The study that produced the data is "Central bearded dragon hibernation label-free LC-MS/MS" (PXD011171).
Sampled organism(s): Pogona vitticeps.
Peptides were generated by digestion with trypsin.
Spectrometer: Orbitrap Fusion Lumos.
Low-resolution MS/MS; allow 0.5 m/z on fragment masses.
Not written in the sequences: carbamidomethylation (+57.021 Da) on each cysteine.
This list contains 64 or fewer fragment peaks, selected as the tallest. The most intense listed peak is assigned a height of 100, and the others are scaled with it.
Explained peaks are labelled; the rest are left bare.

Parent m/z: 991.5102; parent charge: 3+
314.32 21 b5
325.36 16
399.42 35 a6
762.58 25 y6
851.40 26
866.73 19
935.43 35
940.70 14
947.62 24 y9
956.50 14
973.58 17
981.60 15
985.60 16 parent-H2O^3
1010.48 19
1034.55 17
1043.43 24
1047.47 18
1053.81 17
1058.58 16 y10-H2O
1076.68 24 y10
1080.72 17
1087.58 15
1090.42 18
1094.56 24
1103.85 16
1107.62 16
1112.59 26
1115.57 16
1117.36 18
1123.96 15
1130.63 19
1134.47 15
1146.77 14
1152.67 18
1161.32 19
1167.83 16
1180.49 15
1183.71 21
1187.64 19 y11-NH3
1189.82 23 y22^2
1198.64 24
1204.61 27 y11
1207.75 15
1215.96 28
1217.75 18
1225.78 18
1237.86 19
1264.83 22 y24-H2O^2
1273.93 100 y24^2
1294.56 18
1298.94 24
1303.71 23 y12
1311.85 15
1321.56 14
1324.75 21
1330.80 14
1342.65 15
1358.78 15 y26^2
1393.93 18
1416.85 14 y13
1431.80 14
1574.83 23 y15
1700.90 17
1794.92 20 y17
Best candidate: AGGAGIPAFFTSTGYGTLVQEGGAPIKYNK
Confidence in the match: 0.90
Modified residues: none
Calculated monoisotopic mass: 2971.5080 Da
Error: +0.3 ppm
Matched intensity: 34%
Bond coverage: 12 of 29
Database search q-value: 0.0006
Taxon: Pogona vitticeps
Order not shown by the fragments: A1-A4, P7-A8, F9-T13, G14-Y15, G16-T17, G22-A24, P25-K30